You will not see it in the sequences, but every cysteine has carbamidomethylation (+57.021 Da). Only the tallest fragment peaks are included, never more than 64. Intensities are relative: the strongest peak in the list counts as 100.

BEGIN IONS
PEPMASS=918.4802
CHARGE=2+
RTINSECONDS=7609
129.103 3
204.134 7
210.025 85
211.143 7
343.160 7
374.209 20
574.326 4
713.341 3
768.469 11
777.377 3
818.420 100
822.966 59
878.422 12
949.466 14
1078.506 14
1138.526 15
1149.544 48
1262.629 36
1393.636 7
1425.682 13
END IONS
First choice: VTPLYIAEATSTGGRDGK, probability 0.99
Matched intensity: 61%
Bonds covered: 9 of 17
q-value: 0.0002
Protein: Organic hydroperoxide resistance protein (ohr, Q88LR9)
Measured neutral mass: 1834.946 Da
Order not fixed by the main ion series: V1-T2, P3-L4, S11-D16, G17-K18
Fragment matches: 204.13 y2 | 777.38 y8 | 878.42 y9 | 949.47 y10 | 1078.51 y11 | 1149.54 y12 | 1262.63 y13 | 1425.68 y14 | 713.34 y14^2+ | 818.42 y16^2+ | 574.33 b5 | 129.10 y1-18 | 211.14 int(PL) | 374.21 int(PLY)

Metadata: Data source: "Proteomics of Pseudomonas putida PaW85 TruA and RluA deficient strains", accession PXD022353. The sample comes from Pseudomonas putida KT2440. Conditions of this sample: strain: PaW85 (KT2440 isogenic); material: whole cells; genotype: rluA deletion; medium: M9 glucose + casamino acids; time: mid-log phase. The proteins had been digested by trypsin. Spectra from LTQ Orbitrap XL.